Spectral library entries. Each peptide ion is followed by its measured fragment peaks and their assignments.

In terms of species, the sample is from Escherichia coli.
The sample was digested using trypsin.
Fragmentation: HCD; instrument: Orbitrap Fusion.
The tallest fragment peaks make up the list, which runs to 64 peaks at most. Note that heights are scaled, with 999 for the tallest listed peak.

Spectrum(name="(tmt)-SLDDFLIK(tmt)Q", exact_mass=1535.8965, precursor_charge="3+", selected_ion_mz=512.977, peaks=[(120.0805, 245, "imm F"), (147.0761, 87, "y1+"), (166.0859, 14), (176.1656, 21), (181.6114, 26), (188.1656, 18), (199.1800, 34), (229.1727, 13), (230.1761, 367), (313.2495, 21), (317.2081, 45, "b1+"), (330.2761, 23), (346.2079, 13), (376.2813, 23), (386.2658, 215), (402.2971, 12, "a2+"), (430.2919, 50, "b2+"), (454.3286, 10), (471.3549, 99, "internal IK(tmt)"), (486.3297, 23, "y2-H2O+"), (487.3134, 55, "y2-NH3+"), (489.3659, 12), (499.3498, 18), (503.3365, 21), (504.3398, 648, "y2+"), (529.3239, 16), (545.3188, 126, "b3+"), (556.4442, 11), (584.4389, 43, "internal LIK(tmt)"), (588.3609, 33), (600.3976, 17, "y3-NH3+"), (617.4237, 303, "y3+"), (642.3345, 13, "b4-H2O+"), (659.3423, 21), (660.3453, 999, "b4+"), (681.9289, 44), (689.3542, 19), (695.9263, 58, "b8++"), (730.5075, 46, "y4+"), (757.9565, 11), (779.4189, 100, "a5+"), (806.4116, 13), (807.4135, 604, "b5+"), (892.5014, 64, "a6+"), (920.4969, 213, "b6+"), (1033.5815, 14, "b7+")])
Probability: 99%

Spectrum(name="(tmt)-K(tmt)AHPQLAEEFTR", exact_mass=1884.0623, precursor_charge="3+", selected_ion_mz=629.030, peaks=[(110.0711, 72, "imm H"), (159.1392, 91), (175.1187, 169, "y1+"), (176.1657, 75), (181.6072, 97), (187.1438, 61), (204.1339, 140), (212.1026, 194), (226.1183, 114), (229.1292, 63), (230.1762, 624), (248.1867, 61), (255.1448, 145), (287.1976, 72), (294.2235, 63, "b1++"), (315.7447, 128), (323.1346, 73), (329.7421, 129, "b2++"), (340.1611, 176), (357.1876, 74), (372.2866, 69), (376.2812, 153), (384.2741, 425), (386.2659, 999), (398.2715, 387, "b3++"), (400.2815, 150), (420.2083, 179), (423.2352, 73, "y3+"), (433.3028, 71), (457.3392, 641), (468.2196, 91), (473.3344, 65), (489.3656, 117), (496.8300, 66), (510.8273, 122, "b5++"), (513.3657, 105), (535.2352, 184), (543.3454, 78), (552.2773, 70, "y4+"), (584.4025, 65), (587.4400, 96), (609.4091, 72), (614.3571, 88), (620.3574, 123), (637.4037, 71), (648.3188, 188), (658.4767, 90, "b2+"), (732.4307, 67), (745.3576, 138), (752.3563, 117, "y6+"), (761.4024, 79), (767.5406, 98, "a3+"), (795.5355, 157, "b3+"), (858.4412, 98), (862.4495, 219), (863.9769, 209), (864.4783, 429), (865.4392, 180, "y7+"), (961.5173, 92), (986.5506, 110), (993.4979, 74, "y8+"), (1028.5461, 74), (1090.5511, 266, "y9+"), (1099.5853, 690)])
Probability: 99%

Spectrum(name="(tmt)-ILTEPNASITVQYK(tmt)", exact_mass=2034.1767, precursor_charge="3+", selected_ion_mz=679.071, peaks=[(110.0710, 35), (120.0804, 83), (136.0753, 49, "imm Y"), (159.1390, 33), (173.1279, 159, "internal SI-CO"), (175.1184, 56), (176.1654, 46), (181.2560, 49), (181.6056, 175), (181.6125, 181), (184.1074, 42, "internal PN-CO"), (188.1653, 40), (197.1278, 40, "internal LT-H2O"), (201.1226, 61, "internal SI"), (212.1024, 245, "internal PN"), (215.1382, 51, "internal LT"), (228.1333, 30), (230.1759, 332), (247.1075, 39), (248.1863, 76), (283.1396, 46, "internal PNA"), (284.1596, 78), (302.1703, 37), (325.1503, 34), (325.1997, 123), (335.1343, 70), (343.2598, 112, "b1+"), (352.1609, 79), (376.2812, 548, "y1+"), (392.2466, 39), (433.3033, 41), (436.7129, 40), (449.2680, 106), (456.3434, 134, "b2+"), (475.7819, 37), (484.7868, 199), (490.3242, 78), (510.7847, 29), (519.2963, 30), (528.3030, 44), (539.3445, 479, "y2+"), (539.3801, 45, "b3-H2O+"), (557.3914, 115, "b3+"), (589.3912, 67), (649.3924, 51, "y3-H2O+"), (650.3757, 150, "y3-NH3+"), (658.4388, 54, "a4+"), (662.8435, 29), (667.4026, 439, "y3+"), (668.4188, 71, "b4-H2O+"), (686.4332, 999, "b4+"), (702.4756, 46), (766.4704, 185, "y4+"), (826.9100, 40), (850.4922, 31, "y5-NH3+"), (867.5184, 287, "y5+"), (890.4290, 36), (897.5284, 137, "b6+"), (938.9373, 37), (940.5691, 31, "a7+"), (968.5652, 118, "b7+"), (1037.5863, 248, "b8-H2O+"), (1055.5964, 178, "b8+"), (1251.7142, 41, "b10-H2O+")])
Probability: 99%